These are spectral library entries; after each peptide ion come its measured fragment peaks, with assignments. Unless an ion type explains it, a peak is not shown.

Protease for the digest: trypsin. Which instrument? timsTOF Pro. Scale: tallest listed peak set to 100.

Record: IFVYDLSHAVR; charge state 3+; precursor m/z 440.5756
m/z 233.167 intensidad 5 <a2>
m/z 345.224 intensidad 9 <y3>
m/z 453.204 intensidad 6 <DLSH internal>
m/z 465.258 intensidad 5 <y4-NH3>
m/z 480.739 intensidad 3 <y8++>
m/z 482.279 intensidad 20 <y4>
m/z 530.275 intensidad 6 <y9++>
m/z 552.278 intensidad 10 <y5-NH3>
m/z 569.310 intensidad 40 <y5>
m/z 664.378 intensidad 8 <y6-H2O>
m/z 682.399 intensidad 23 <y6>
m/z 779.421 intensidad 5 <y7-H2O>
m/z 797.418 intensidad 100 <y7>
m/z 942.460 intensidad 6 <y8-H2O>
m/z 960.485 intensidad 81 <y8>
Reliability: 99%